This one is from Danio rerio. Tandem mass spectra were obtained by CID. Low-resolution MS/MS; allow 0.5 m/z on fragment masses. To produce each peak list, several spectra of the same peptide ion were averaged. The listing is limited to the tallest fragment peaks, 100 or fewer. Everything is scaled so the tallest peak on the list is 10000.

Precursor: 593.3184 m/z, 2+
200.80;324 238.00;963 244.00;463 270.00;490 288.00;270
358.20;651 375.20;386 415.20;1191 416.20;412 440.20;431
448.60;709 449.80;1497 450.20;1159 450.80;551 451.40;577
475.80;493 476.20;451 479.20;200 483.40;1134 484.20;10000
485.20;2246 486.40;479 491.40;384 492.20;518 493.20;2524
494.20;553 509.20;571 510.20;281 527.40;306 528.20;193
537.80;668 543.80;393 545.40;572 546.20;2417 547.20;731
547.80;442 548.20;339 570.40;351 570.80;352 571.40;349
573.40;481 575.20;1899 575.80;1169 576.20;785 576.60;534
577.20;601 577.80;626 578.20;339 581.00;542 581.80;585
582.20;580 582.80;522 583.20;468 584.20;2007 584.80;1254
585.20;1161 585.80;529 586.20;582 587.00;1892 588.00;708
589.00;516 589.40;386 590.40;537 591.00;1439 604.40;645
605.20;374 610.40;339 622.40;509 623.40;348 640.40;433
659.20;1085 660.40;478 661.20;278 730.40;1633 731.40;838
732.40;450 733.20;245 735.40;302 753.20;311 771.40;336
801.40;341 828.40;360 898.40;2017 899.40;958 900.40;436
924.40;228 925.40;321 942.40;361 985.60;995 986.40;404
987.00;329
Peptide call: LSSPAAIMGNPK - 0.99
Modified residues: none
Explained intensity: 45%
Cleavages seen: 9 of 11
Stretches of unproven order: L1-S2, P11-K12
Annotation:
358.20,y3
415.20,y4
416.20,y4 13C
449.80,y9(2+)
484.20,y10-H2O(2+)
493.20,y10(2+)
509.20,b6-H2O
546.20,y5
547.20,y5 13C
584.20,precursor-H2O(2+)
622.40,b7-H2O
640.40,b7
659.20,y6
730.40,y7
731.40,y7 13C
771.40,b8
801.40,y8
828.40,b9
898.40,y9
899.40,y9 13C
924.40,b10-H2O
925.40,b10-NH3
942.40,b10
985.60,y10
986.40,y10 13C